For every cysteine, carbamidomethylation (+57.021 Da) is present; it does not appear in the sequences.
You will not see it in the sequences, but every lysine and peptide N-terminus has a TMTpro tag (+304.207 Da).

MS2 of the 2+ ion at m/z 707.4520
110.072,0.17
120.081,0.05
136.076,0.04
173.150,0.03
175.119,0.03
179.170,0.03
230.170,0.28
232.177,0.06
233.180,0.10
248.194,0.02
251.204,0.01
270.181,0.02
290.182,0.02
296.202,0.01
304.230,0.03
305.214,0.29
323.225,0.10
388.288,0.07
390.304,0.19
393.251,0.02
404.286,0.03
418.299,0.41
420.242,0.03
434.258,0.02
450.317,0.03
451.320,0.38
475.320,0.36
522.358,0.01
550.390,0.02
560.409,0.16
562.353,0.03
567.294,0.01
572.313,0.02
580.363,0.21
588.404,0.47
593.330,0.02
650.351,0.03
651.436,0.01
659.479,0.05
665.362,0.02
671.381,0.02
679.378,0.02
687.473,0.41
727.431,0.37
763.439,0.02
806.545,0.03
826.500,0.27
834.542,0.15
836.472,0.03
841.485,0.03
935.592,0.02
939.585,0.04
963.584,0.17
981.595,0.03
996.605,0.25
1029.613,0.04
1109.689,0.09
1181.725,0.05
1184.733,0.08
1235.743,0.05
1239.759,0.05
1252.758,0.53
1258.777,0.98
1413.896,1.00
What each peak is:
m/z 1413.90: precursor
m/z 588.40: b3
m/z 418.30: b1
m/z 687.47: b4
m/z 451.32: y1
m/z 727.43: y3
m/z 475.32: b2
m/z 305.21: intact tag
m/z 826.50: y4
m/z 996.61: y6
m/z 580.36: y2
m/z 390.30: a1
m/z 963.58: b6
m/z 560.41: a3
m/z 834.54: b5
m/z 659.48: a4
m/z 120.08: Imm-F
m/z 939.59: y5
m/z 806.55: a5
m/z 562.35: y2-H2O
m/z 935.59: a6
m/z 270.18: GIV internal
Proposed peptides:
1. LGIVFEK (confidence 0.99)
Mods: only the fixed ones | Error: +0.4 ppm | Matched intensity: 62% | Bonds covered: 6 of 6 | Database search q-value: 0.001 | Organism: Python bivittatus | Precursor neutral mass: 1412.889 Da

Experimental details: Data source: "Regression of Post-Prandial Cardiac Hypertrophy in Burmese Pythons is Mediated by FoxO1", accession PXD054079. Source organism: Python bivittatus. Recorded for this sample: material: heart ventricle tissue; mixed: pooled feeding timepoints (TMT multiplex). Enzymatic digestion was performed using trypsin. Instrument used: Q Exactive HF-X. Multiply charged fragments may be listed at their singly charged m/z, since the data were charge-deconvoluted.